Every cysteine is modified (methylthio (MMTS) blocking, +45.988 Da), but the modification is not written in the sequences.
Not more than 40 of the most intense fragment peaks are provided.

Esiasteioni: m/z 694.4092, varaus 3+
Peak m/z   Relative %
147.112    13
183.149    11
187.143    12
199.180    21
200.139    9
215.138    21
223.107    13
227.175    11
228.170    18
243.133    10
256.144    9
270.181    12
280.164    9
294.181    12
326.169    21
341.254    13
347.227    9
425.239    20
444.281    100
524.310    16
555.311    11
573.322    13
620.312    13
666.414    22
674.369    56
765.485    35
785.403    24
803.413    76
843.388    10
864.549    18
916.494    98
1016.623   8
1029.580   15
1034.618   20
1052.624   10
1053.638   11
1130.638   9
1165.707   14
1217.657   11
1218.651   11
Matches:
- VKLPLDVVSTILETEPSLK - 0.99
Mods: none | Chemical formula: C95H165N21O30 | Theoretical neutral mass: 2080.2031 Da | Precursor mass error: +1.3 ppm | Intensity explained: 83% | Protein's organism: Saccharomyces cerevisiae | Measured neutral mass: 2080.206 Da | Residues the ladder does not order: V1-K2, P4-D6, S9-T10, S17-L18
Peak annotations:
444.281 → y4
916.494 → y8
803.413 → y7
674.369 → y6
765.485 → b7
785.403 → y7-H2O
666.414 → b6
326.169 → int. PLD
215.138 → int. TI
199.180 → int. IL-CO
1034.618 → b10-H2O
425.239 → int. PLDV
228.170 → b2
864.549 → b8
1029.580 → y9
1165.707 → b11
147.112 → y1
341.254 → b3
573.322 → y5
187.143 → int. TI-CO
1218.651 → y11 13C
555.311 → y5-H2O
1217.657 → y11
227.175 → int. IL
1052.624 → b10
243.133 → int. LE
347.227 → y3

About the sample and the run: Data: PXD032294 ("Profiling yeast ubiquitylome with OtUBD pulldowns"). The sample was obtained from Saccharomyces cerevisiae. Experimental condition: material: whole cell lysate, affinity pulldown eluate; medium: YPD; time: mid-exponential phase. Proteins were subjected to digestion with trypsin. For these measurements the instrument was Q Exactive.